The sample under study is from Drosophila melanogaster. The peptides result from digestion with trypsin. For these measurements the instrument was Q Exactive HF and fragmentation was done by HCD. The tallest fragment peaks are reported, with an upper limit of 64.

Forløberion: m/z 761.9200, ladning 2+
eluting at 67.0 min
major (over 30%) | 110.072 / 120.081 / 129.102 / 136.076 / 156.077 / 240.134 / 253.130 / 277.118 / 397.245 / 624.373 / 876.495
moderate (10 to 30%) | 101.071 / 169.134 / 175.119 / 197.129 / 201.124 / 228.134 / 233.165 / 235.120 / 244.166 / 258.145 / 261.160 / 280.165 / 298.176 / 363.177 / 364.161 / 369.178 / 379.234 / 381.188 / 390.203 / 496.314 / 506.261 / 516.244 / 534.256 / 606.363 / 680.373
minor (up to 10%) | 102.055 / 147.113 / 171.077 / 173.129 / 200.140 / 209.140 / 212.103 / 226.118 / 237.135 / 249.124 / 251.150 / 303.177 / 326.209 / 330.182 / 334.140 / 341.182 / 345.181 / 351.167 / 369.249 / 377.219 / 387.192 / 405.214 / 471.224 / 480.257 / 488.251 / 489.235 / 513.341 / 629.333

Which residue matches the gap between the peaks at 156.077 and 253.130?
The difference is 97.053, which corresponds to proline (P), residue mass 97.053.

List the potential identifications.
1. GSLFEIPVTVVQPH (very high, 99%)

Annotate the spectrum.
* 156.077 = y1
* 253.130 = y2
* 381.188 = y3
* 480.257 = y4
* 680.373 = y6
* 876.495 = y8
* 258.145 = b3
* 405.214 = b4
* 534.256 = b5
* 235.120 = y2-H2O
* 363.177 = y3-H2O
* 364.161 = y3-NH3
* 240.134 = b3-H2O
* 516.244 = b5-H2O
* 629.333 = b6-H2O
* 377.219 = a4
* 506.261 = a5
* 169.134 = PV-CO internal
* 173.129 = SL-CO internal
* 197.129 = PV internal
* 200.140 = VQ-CO internal
* 201.124 = SL internal
* 226.118 = QP internal
* 228.134 = VQ internal
* 233.165 = LF-CO internal
* 249.124 = FE-CO internal
* 261.160 = LF internal
* 277.118 = FE internal
* 280.165 = PVT-H2O internal
* 298.176 = PVT internal
* 390.203 = LFE internal
* 397.245 = PVTV internal
* 496.314 = PVTVV internal
* 624.373 = PVTVVQ internal
* 101.071 = immonium Q
* 102.055 = immonium E
* 110.072 = immonium H
* 120.081 = immonium F

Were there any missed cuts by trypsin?
No missed sites.

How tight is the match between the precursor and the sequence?
The m/z calculates to 761.9168, so the error is +4.1 ppm.

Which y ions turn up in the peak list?
y1, y2, y3, y4, y6 and y8.